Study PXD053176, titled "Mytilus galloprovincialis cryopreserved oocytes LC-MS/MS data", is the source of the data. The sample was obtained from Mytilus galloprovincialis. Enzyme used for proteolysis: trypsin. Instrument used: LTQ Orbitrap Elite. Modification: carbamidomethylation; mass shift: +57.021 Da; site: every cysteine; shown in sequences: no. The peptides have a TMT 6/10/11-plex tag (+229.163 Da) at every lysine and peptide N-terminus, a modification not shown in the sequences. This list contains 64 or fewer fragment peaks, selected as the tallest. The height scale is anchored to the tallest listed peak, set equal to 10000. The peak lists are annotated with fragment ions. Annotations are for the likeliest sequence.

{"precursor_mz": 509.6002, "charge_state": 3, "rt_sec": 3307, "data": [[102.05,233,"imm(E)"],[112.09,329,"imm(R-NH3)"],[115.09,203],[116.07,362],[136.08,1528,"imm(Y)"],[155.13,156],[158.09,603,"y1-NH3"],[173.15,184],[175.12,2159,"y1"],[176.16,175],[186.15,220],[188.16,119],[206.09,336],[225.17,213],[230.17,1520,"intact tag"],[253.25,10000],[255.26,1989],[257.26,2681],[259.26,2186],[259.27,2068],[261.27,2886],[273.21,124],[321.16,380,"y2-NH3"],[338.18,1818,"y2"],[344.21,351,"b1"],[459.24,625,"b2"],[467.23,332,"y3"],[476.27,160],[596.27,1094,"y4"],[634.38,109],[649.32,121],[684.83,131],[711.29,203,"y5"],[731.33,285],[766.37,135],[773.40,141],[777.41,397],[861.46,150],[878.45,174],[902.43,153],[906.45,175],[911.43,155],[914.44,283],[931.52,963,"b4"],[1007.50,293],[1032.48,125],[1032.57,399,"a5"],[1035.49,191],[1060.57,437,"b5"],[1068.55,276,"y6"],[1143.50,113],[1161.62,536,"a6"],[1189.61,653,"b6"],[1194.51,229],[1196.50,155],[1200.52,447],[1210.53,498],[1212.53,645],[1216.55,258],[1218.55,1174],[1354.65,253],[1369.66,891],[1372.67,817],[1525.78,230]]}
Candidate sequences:
1. NDKDEEYR, confident
PTMs: only the fixed ones
Elemental formula: C59[13C]8H105N15[15N]2O23
Theoretical neutral mass: 1525.7778 Da
Precursor error: +0.6 ppm
Matched intensity: 31%
Backbone bonds with an ion: 7 of 7
Source protein: Proteasomal ubiquitin receptor ADRM1 (MGAL_10B066593, A0A8B6FA13)
Position in protein: 109-116
Protein's organism: Mytilus galloprovincialis
Neutral mass: 1525.779 Da
Order not fixed by the main ion series: none